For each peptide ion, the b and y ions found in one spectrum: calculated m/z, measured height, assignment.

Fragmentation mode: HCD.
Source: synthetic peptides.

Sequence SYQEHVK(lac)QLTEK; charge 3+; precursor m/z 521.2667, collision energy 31
147.113	100	y1
245.647	3	y4++
251.103	50	b2
276.155	40	y2
377.203	45	y3
379.161	12	b3
409.735	4	y6++
459.269	1	y7++
472.727	7	b7++
490.287	17	y4
508.204	3	b4
527.798	58	y8++
536.757	1	b8++
592.320	20	y9++
618.346	22	y5
645.263	8	b5
656.349	74	y10++
708.344	15	b11++
737.880	47	y11++
744.331	6	b6
818.462	51	y6
917.530	30	y7
1054.589	21	y8
1072.506	1	b8

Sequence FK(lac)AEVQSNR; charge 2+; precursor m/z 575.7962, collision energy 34
175.119	8	y1
289.162	3	y2
348.192	20	b2
376.194	6	y3
402.204	1	y7++
419.229	8	b3
502.262	3	y8++
504.252	11	y4
548.271	2	b4
603.321	19	y5
647.340	1	b5
732.363	25	y6
775.398	1	b6
803.401	100	y7
1003.517	8	y8

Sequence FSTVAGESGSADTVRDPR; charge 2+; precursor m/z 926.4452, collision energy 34
175.119	12	y1
272.172	100	y2
336.155	1	b3
387.199	1	y3
743.416	3	y6
1109.475	1	b12
1160.565	1	y11
1346.630	1	y13
1417.667	1	y14
1465.692	1	b15
1580.719	43	b16